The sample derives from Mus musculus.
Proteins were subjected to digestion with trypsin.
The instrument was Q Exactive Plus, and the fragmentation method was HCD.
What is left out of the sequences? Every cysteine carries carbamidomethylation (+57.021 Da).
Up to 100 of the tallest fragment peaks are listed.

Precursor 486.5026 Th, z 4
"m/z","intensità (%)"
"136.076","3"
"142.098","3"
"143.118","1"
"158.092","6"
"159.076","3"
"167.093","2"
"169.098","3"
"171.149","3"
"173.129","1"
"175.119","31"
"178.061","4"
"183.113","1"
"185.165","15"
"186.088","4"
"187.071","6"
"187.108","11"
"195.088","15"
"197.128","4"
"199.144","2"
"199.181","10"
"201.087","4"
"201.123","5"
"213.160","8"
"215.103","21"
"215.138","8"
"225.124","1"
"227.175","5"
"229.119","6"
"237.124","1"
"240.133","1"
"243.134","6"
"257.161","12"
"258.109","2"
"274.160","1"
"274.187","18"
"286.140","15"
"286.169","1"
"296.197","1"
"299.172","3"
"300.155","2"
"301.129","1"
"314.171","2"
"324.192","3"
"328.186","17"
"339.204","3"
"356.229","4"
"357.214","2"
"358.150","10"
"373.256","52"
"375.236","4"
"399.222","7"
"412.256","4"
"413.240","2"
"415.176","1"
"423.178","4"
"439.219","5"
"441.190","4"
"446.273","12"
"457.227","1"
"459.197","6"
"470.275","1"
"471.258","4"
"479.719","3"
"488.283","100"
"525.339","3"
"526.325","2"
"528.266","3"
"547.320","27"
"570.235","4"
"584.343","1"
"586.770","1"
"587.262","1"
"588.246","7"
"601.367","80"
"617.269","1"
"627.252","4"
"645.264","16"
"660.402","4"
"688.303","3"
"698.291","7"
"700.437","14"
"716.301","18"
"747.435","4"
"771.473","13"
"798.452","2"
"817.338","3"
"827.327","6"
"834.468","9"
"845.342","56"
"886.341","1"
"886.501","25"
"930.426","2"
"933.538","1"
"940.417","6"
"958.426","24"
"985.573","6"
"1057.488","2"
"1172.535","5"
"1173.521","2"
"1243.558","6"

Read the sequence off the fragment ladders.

Neutral precursor mass: 1941.981 Da, from m/z 486.5026 at charge 4+.

y-ion ladder, read starting at the C-terminus, from H2O plus a proton (19.018):
y1 175.119: +156.101 = R
y2 274.187: +99.068 = V
y3 373.256: +99.069 = V
y4 488.283: +115.027 = D
y5 601.367: +113.084 = L/I
y6 700.437: +99.070 = V
y7 771.473: +71.036 = A
y8 886.501: +115.028 = D
y9 985.573: +99.072 = V
Remainder from the last y ion to MH+: 957.42 = an open gap

b ladder from the N-terminus, baseline proton = 1.007:
b2 195.088: +194.081 = a gap consistent with G + H
b3 358.150: +163.062 = Y
b4 459.197: +101.047 = T
b5 588.246: +129.049 = E
b6 645.264: +57.018 = G
b7 716.301: +71.037 = A
b8 845.342: +129.041 = E
b9 958.426: +113.084 = L/I
b10 1057.488: +99.062 = V
b 1243.558: +186.070 = a gap consistent with W, or A + D, or E + G

Reading, N- to C-terminus: <194.081>YTEGAELVDAVLDVVR (unresolved stretches are given as masses). Mass does not tell L from I, so L stands for either.

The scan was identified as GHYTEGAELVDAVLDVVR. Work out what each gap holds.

- GH: calculated 194.080, observed 194.081
Whole peptide: calculated 1941.980 Da, measured 1941.981.

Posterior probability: 0.99
What each peak is: 136.076 (Imm-Y), 158.092 (y1-17), 159.076 (EG-28 internal), 167.093 (a2), 171.149 (VV-28 internal), 175.119 (y1), 185.165 (LV-28 internal), 187.071 (EG internal), 187.108 (VD-28 internal), 195.088 (b2), 199.144 (VV internal), 201.087 (AE internal), 201.123 (LD-28 internal), 213.160 (LV internal), 215.103 (VD internal), 215.138 (EL-28 internal), 225.124 (EL-18 internal), 229.119 (LD internal), 243.134 (EL internal), 257.161 (y2-17), 258.109 (EGA internal), 274.187 (y2), 286.140 (VDA internal), 301.129 (HY internal), 314.171 (AEL internal), 328.186 (LVD internal), 356.229 (y3-17), 358.150 (b3), 373.256 (y3), 399.222 (LVDA internal), 413.240 (AELV internal), 423.178 (b8^2), 441.190 (b4-18), 457.227 (ELVD internal), 459.197 (b4), 470.275 (y4-18), 471.258 (y4-17), 479.719 (b9^2), 488.283 (y4), 570.235 (b5-18), 584.343 (y5-17), 586.770 (b11^2), 588.246 (b5), 601.367 (y5), 617.269 (a6), 627.252 (b6-18), 645.264 (b6), 688.303 (a7), 698.291 (b7-18), 700.437 (y6), 716.301 (b7), 771.473 (y7), 827.327 (b8-18), 845.342 (b8), 886.501 (y8), 930.426 (a9), 940.417 (b9-18), 958.426 (b9), 985.573 (y9), 1057.488 (b10), 1243.558 (b12)
Further peaks fit a co-eluting peptide: LIGQIVSSITASLR (3+, m/z 486.63): 227.175 (b2), 375.236 (y3), 412.256 (b4), 446.273 (y4), 525.339 (b5), 547.320 (y5), 660.402 (y6), 747.435 (y7), 834.468 (y8), 933.538 (y9)